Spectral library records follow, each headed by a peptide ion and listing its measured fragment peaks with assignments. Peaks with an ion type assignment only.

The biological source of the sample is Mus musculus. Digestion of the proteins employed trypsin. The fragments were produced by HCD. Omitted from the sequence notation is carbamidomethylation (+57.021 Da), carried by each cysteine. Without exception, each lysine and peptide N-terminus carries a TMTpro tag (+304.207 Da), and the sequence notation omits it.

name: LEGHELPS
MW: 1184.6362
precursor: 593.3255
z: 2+
m/z abundance ion
203.102 0.602 y2+
305.213 0.037 intact tag
316.187 0.043 y3+
371.214 0.469 b4++
418.298 0.048 b1+
435.735 1.000 b5++
492.280 0.420 b6++
547.342 0.082 b2+
584.319 0.022 precursor-H2O++
604.362 0.236 b3+
713.425 0.038 a4+
741.421 0.127 b4+
842.468 0.041 a5+
870.463 0.294 b5+
955.554 0.035 a6+
983.547 0.227 b6+
//
How sure: 98%